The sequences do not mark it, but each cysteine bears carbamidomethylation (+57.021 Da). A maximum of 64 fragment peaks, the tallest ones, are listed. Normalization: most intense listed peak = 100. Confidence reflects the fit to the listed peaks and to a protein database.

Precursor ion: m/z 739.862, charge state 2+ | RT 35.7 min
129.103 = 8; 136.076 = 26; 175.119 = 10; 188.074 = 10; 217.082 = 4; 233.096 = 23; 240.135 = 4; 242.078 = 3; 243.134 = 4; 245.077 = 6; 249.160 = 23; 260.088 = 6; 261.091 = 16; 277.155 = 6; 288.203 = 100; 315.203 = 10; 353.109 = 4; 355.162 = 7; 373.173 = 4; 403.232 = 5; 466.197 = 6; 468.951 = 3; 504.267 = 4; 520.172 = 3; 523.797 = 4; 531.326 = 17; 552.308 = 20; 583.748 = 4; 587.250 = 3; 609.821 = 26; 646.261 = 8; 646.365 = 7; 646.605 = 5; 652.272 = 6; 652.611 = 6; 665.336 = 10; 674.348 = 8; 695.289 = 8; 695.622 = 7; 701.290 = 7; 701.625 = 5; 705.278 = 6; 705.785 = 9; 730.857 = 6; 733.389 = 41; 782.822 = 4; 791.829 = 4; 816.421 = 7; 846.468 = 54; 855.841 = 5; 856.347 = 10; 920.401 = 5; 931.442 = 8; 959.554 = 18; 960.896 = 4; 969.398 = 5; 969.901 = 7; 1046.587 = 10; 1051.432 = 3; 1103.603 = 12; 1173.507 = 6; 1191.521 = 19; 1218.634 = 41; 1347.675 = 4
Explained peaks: 175.119 y1 +R, 288.203 y2 +L, 403.232 y3 +D, 531.326 y4 +K, 733.389 y6 +SD, 846.468 y7 +L, 959.554 y8 +I, 1046.587 y9 +S, 523.797 y9²⁺, 1103.603 y10 +G, 552.308 y10²⁺, 1218.634 y11 +N(deam), 609.821 y11²⁺, 1347.675 y12 +E, 674.348 y12²⁺, 261.091 b2 +ME, 520.172 b5 +N(deam)GS, 1191.521 b11, 665.336 y12-H2O²⁺, 1173.507 b11-H2O, 233.096 a2, 730.857 parent-H2O²⁺, 217.082 internal EN(deam)-CO, 242.078 internal N(deam)GS-H2O, 245.077 internal EN(deam), 260.088 internal N(deam)GS, 373.173 internal N(deam)GSI
Putative IDs:
#1 MEN(deam)GSILSDKDLR, 99%
Mods: deamidation on N3 | Chemical formula: C60H103N17O24S | Matched intensity: 65% | Measured neutral mass: 1477.709 Da | Order not fixed by the main ion series: S8-D9

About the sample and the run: Organism: Homo sapiens. Digest: trypsin. Fragmentation mode: HCD.